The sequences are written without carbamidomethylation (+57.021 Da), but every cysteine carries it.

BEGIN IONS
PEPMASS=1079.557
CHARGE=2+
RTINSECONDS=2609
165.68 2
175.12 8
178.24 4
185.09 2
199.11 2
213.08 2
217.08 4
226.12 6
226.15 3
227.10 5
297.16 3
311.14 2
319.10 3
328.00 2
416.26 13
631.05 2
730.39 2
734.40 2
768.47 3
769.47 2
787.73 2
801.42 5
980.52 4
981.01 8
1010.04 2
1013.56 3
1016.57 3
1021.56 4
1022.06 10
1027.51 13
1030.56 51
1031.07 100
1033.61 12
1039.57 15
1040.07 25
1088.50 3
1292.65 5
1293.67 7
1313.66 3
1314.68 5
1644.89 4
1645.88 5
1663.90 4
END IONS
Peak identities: 175.12: y1; 416.26: y3; 730.39: y6; 768.47: b6; 801.42: y7; 1027.51: y9; 1030.56: p-H3PO4++; 1031.07: p-H3PO4++ isotope; 1033.61: b9-H3PO4; 1292.65: y12-H3PO4
Hits: {"KLQLERPVS(+79.97)PEAQADLQR": "strong, 90%"}
Monoisotopic mass: 2157.0943 Da
Share of listed intensity explained: 58%
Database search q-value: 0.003
Source protein: NHS-like protein 3 (Nhsl3, A2A7S8)
Location: 901-918
Taxon: Mus musculus

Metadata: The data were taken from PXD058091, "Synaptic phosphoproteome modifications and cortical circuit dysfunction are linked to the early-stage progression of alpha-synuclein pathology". The sample is from Mus musculus. Proteins were subjected to digestion with trypsin. Tandem mass spectra were obtained on Orbitrap Fusion Lumos by means of HCD fragmentation.